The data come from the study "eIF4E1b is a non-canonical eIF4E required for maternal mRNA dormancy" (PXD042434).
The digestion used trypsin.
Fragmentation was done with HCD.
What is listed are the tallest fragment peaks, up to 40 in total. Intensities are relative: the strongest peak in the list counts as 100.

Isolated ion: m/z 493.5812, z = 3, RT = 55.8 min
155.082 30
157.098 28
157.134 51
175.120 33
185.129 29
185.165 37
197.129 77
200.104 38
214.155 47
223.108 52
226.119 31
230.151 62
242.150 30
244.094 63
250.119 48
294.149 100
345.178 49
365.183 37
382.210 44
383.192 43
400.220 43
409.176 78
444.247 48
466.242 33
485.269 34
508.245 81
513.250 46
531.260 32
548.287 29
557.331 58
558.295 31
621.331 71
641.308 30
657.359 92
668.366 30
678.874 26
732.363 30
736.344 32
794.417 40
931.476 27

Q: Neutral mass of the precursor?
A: Take the m/z, subtract 1.00728, multiply what remains by 3, and you get 1477.722 Da.

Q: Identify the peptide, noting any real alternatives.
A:
  QIGTMQAQLVDM(ox)K	0.90

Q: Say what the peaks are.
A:
- a2, 214.155
- y2-CH4SO, 230.151
- b2, 242.150
- y2, 294.149
- y3-CH4SO, 345.178
- b4-H2O, 382.210
- b4-NH3, 383.192
- b4, 400.220
- y3, 409.176
- y4-CH4SO, 444.247
- y4, 508.245
- b5-H2O, 513.250
- b5, 531.260
- y5-CH4SO, 557.331
- y5, 621.331
- b6-H2O, 641.308
- y6-NH3, 732.363

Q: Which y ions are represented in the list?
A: y2, y3, y4 and y5.

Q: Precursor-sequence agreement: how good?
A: Calculation gives m/z 493.5829, hence an error of -3.5 ppm.

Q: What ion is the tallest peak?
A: The annotation at m/z 294.149 is y2, which stands for the last 2 residues (MK), charge 1+.